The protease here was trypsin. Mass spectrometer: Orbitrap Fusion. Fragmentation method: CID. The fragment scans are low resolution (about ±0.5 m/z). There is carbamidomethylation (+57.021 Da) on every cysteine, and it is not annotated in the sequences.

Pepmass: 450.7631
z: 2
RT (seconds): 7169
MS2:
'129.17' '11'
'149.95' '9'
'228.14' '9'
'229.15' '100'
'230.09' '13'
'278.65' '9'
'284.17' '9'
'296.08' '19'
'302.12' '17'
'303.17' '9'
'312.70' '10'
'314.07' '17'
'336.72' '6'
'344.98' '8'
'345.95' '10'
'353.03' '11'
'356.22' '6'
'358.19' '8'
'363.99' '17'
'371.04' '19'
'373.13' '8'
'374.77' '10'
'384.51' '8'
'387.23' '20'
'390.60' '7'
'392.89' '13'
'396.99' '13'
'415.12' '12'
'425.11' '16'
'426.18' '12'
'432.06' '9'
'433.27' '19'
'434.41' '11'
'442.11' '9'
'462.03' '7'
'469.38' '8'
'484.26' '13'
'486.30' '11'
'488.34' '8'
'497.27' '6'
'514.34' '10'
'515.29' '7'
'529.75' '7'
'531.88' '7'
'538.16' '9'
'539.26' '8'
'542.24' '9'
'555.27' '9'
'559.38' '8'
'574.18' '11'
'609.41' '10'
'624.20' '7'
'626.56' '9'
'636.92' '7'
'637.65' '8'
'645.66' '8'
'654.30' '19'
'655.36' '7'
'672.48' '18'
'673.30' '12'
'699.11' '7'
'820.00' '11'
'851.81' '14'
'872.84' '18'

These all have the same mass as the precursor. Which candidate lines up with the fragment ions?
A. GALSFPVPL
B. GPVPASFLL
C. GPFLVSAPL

Answer: C

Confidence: 0.98
Peak annotations:
mz,ion
229.15,y2
284.17,b3-H2O
302.12,b3
387.23,y4
486.30,y5
497.27,b5-NH3
514.34,b5
654.30,b7-H2O
672.48,b7